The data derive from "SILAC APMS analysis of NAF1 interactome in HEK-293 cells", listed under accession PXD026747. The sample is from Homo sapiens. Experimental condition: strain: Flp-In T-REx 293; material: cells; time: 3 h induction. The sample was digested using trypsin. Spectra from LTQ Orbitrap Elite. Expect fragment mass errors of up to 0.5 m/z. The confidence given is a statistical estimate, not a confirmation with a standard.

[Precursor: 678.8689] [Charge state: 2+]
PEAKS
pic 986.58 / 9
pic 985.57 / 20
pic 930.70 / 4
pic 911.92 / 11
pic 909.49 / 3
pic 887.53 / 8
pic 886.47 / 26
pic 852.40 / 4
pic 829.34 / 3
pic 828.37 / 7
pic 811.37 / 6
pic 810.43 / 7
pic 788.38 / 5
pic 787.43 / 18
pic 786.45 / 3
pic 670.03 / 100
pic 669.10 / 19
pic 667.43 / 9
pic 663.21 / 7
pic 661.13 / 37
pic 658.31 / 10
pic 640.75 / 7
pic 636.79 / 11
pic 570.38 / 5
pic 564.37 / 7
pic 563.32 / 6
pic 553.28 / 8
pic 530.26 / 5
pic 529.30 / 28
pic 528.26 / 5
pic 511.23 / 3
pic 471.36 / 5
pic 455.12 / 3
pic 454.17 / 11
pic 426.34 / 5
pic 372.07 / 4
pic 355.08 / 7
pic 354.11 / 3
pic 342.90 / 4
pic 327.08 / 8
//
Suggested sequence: QSGVVVEEPPPSK(+4)
Match probability: 90%
Mods: a SILAC label on K13
Formula: C59H93[2H]4N15O21
Theoretical neutral mass: 1355.7235 Da
Mass error: -0.2 ppm
Intensity explained: 65%
Bond coverage: 5 of 12
Source protein: Cyclin-dependent kinase 12 (CDK12, Q9NYV4)
Taxon: Homo sapiens
Measured neutral mass: 1355.723 Da
Annotation: b4-H2O (354.11), b4-NH3 (355.08), b4 (372.07), b5-NH3 (454.17), b5-NH3 iso1 (455.12), b5 (471.36), y5-H2O (511.23), y5 (529.30), y5 iso1 (530.26), b6-NH3 (553.28), b6 (570.38), y6 (658.31), prec-H2O++ (670.03), y7 (787.43), y7 iso1 (788.38), b8-H2O (810.43), b8 (828.37), b8 iso1 (829.34), y8 (886.47), y8 iso1 (887.53), y9 (985.57), y9 iso1 (986.58)